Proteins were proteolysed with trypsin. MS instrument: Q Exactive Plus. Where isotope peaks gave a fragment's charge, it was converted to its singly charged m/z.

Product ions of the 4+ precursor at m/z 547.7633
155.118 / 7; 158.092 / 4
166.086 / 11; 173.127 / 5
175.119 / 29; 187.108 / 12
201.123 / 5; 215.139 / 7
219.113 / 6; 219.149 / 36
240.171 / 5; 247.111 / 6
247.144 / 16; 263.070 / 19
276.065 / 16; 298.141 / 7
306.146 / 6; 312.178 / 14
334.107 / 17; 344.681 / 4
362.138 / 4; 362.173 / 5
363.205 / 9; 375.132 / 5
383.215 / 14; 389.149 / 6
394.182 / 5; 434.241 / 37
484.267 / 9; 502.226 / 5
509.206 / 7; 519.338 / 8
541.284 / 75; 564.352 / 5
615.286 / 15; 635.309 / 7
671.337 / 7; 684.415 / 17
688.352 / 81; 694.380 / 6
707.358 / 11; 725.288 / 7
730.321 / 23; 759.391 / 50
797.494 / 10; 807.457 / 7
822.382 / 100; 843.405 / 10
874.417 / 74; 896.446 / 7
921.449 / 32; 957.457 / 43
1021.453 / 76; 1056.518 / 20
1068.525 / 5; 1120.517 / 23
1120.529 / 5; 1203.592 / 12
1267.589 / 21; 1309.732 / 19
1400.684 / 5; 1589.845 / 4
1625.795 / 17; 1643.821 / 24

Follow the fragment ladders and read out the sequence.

At charge 4+, a precursor m/z of 547.7633 gives a neutral mass of 2187.024 Da.

y ions, from the C-terminus, starting at water plus a proton (19.018):
y1 175.119: +156.101 = R
y2 312.178: +137.059 = H
y3 383.215: +71.037 = A
y4 484.267: +101.052 = T
y5 541.284: +57.017 = G
y6 688.352: +147.068 = F
y7 759.391: +71.039 = A
y8 874.417: +115.026 = D
y9 1021.453: +147.036 = M(+15.99)
y10 1120.517: +99.064 = V
y11 1267.589: +147.072 = F
From the final y ion to the full peptide (MH+): 920.44 = a stretch that the mass alone does not identify

b series from the N-terminal end, starting value H+ (1.007):
b? 363.205: +362.198 = a stretch that the mass alone does not identify
b? 434.241: +71.036 = A
b? 707.358: +273.117 = a gap that fits C(+57.02) + L/I, or S + W (order open)
b? 822.382: +115.024 = D
b? 921.449: +99.067 = V
b? 1068.525: +147.076 = F

Result: [362.198 Da]A[273.117 Da]DVFVM(+15.99)DAFGTAHR, incomplete where a mass is shown.

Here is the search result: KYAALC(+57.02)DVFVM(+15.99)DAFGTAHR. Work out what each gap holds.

- KYA: calculated 362.195, observed 362.198
- LC(+57.02): calculated 273.115, observed 273.117
Calculated mass 2187.024 Da; observed 2187.024 Da.

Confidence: high, 99%
Fragment ions: 822.382 = b7, 688.352 = y6, 1021.453 = y9, 541.284 = y5, 874.417 = y8, 759.391 = y7, 957.457 = y9-CH4SO, 434.241 = b4, 219.149 = VF-CO internal, 921.449 = b8, 175.119 = y1, 1120.517 = y10, 1267.589 = y11, 1056.518 = y10-CH4SO, 263.070 = M(+15.99)D internal, 334.107 = M(+15.99)DA internal, 276.065 = C(+57.02)D internal, 247.144 = VF internal, 383.215 = y3, 312.178 = y2, 1203.592 = y11-CH4SO, 707.358 = b6, 484.267 = y4, 363.205 = b3, 509.206 = FVM(+15.99)D internal, 247.111 = VM(+15.99) internal, 389.149 = LC(+57.02)D internal, 306.146 = YAA internal, 219.113 = AF internal, 394.182 = FVM(+15.99) internal, 375.132 = C(+57.02)DV internal, 362.173 = DVF internal, 1068.525 = b9, 502.226 = y9-H2O 2+, 362.138 = VM(+15.99)D internal, 158.092 = y1-NH3, 344.681 = y6 2+